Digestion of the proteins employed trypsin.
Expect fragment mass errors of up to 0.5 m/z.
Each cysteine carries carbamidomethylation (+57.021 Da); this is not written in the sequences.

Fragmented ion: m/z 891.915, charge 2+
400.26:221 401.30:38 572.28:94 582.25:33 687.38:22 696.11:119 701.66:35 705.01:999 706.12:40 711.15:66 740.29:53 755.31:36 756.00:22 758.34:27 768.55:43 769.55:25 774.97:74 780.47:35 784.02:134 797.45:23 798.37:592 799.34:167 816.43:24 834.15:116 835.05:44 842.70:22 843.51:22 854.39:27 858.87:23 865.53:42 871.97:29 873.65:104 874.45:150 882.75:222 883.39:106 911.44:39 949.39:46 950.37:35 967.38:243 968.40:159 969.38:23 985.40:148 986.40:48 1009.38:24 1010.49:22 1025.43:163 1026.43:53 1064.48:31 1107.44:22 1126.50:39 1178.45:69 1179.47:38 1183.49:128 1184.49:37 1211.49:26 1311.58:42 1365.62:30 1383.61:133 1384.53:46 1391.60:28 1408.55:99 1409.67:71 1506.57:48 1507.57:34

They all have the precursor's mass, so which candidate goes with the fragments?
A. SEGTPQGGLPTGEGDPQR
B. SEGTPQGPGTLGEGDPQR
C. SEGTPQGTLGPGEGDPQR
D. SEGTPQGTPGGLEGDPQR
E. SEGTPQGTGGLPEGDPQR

Final answer: E, SEGTPQGTGGLPEGDPQR.

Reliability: 99%
Assigned peaks: 705.01 = y14 2+ | 798.37 = y7 | 967.38 = b11-H2O | 882.75 = p-H2O 2+ | 400.26 = y3 | 799.34 = y7 isotope | 1025.43 = y10 | 985.40 = b11 | 784.02 = y16 2+ | 1383.61 = b15 | 1183.49 = y12 | 1408.55 = y14 | 572.28 = y5 | 1409.67 = y14 isotope | 1026.43 = y10 isotope | 740.29 = b8-H2O | 986.40 = b11 isotope | 1384.53 = b15 isotope | 1311.58 = y13 | 911.44 = y8 | 1126.50 = y11 | 401.30 = y3 isotope | 1184.49 = y12 isotope | 755.31 = y15 2+ | 582.25 = b6-H2O | 1064.48 = b12-H2O | 1365.62 = b15-H2O | 1391.60 = y14-NH3 | 854.39 = b10-H2O | 758.34 = b8 | 1211.49 = b13